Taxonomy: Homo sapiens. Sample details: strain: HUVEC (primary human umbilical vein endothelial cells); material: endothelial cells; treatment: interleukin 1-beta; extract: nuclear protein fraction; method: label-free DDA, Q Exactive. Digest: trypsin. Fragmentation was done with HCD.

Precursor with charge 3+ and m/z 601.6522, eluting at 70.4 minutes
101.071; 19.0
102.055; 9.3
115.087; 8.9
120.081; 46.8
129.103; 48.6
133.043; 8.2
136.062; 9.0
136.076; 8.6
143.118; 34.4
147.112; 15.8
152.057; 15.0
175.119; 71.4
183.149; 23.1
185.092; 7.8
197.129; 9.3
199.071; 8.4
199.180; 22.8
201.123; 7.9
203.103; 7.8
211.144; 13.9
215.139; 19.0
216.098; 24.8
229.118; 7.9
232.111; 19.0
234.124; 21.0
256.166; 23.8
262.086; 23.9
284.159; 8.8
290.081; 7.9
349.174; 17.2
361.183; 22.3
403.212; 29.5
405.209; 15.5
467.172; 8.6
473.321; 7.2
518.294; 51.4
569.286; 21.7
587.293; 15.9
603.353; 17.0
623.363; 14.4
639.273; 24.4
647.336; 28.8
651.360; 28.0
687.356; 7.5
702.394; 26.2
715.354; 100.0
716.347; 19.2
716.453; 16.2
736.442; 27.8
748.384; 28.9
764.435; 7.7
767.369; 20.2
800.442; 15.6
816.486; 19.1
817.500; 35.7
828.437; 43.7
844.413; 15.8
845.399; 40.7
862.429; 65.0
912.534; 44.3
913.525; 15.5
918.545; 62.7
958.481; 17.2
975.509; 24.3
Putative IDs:
1) M[+15.9949]RVPSQLLNTELTER - 99%
Molecular formula: C75H131N23O26S
Mass error: -0.5 ppm
Explained intensity: 44%
Backbone bonds with an ion: 10 of 14
Species: Homo sapiens
Stretches of unproven order: M1-V3, P4-S5, T13-E14
What each peak is: 101.071 [immonium Q]; 102.055 [immonium E]; 175.119 [y1]; 284.159 [int(VPS)]; 349.174 [b6-18^2+]; 403.212 [b3]; 405.209 [y3]; 518.294 [y4]; 569.286 [b5-18]; 587.293 [b5]; 647.336 [y5]; 651.360 [b6-64]; 715.354 [b6]; 748.384 [y6]; 800.442 [a7]; 828.437 [b7]; 844.413 [y7-18]; 845.399 [y7-17]; 862.429 [y7]; 958.481 [y8-17]; 975.509 [y8]